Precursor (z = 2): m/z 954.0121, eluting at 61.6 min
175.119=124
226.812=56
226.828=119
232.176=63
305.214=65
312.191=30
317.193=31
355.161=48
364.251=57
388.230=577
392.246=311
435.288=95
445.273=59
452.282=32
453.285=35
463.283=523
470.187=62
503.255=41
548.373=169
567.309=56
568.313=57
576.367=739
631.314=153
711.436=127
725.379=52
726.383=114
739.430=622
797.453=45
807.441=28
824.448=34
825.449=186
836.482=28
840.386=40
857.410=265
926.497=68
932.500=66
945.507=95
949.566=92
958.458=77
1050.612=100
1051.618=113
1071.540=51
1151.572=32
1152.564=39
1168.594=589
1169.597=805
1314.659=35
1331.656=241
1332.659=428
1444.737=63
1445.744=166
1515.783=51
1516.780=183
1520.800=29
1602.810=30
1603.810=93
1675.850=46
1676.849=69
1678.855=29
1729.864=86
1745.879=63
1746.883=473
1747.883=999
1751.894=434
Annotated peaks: 175.119: y1 +R, 317.193: y3 +AA, 388.230: y4 +A, 503.255: y5 +D, 631.314: y6 +Q, 857.410: y8 +PE, 958.458: y9 +T, 1071.540: y10 +L, 1168.594: y11 +P, 1331.656: y12 +Y, 1444.737: y13 +I, 1515.783: y14 +A, 392.246: b1 +(+304.21)-S, 463.283: b2 +A, 576.367: b3 +I, 739.430: b4 +Y, 836.482: b5 +P, 949.566: b6 +L, 1050.612: b7 +T, 840.386: y8-NH3, 1151.572: y11-NH3, 445.273: b2-H2O, 364.251: a1, 435.288: a2, 548.373: a3, 711.436: a4, 945.507: prec-NH3++, 312.191: int. PLT, 355.161: int. PEQ, 470.187: int. PEQD, 305.214: intact tag, 1051.618: b7 isotope, 1169.597: y11 isotope
Putative peptide: (+304.21)-SAIYPLTPEQDAAAR, probability 0.99
Calculated mass: 1906.0121 Da | Backbone bonds with an ion: 12 of 14 | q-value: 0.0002

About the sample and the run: The protein sample was treated with trypsin for digestion. MS/MS acquired on Orbitrap Fusion Lumos.